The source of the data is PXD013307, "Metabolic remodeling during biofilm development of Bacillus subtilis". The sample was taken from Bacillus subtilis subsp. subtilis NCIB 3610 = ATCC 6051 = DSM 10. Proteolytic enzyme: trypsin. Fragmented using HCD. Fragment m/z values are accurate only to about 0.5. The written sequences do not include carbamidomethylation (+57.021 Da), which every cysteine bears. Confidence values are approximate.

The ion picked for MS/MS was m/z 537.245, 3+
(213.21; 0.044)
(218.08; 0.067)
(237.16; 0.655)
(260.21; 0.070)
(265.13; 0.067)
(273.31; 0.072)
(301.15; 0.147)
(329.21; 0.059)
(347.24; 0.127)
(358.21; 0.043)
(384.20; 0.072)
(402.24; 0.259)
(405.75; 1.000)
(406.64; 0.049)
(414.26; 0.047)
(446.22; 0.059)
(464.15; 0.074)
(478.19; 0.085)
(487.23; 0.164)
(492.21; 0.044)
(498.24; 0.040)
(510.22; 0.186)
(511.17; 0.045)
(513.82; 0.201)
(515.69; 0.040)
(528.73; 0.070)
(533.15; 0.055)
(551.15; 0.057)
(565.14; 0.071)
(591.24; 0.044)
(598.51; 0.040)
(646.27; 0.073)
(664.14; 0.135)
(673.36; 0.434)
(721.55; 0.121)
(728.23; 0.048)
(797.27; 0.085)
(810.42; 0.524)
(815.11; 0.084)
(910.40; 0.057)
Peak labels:
218.08 → y2
329.21 → y3-H2O
347.24 → y3
478.19 → y4
510.22 → b9^2
591.24 → y5
646.27 → a6
Match: GQTHYSSEEIMEAK
Probability: 0.90
Modified residues: none | Molecular formula: C67H104N18O26S | Calculated monoisotopic mass: 1608.7090 Da | Share of listed intensity explained: 11% | Bonds covered: 4 of 13 | Protein's organism: Bacillus subtilis | Measured neutral mass: 1608.713 Da | Order taken from the database: G1-E9, A13-K14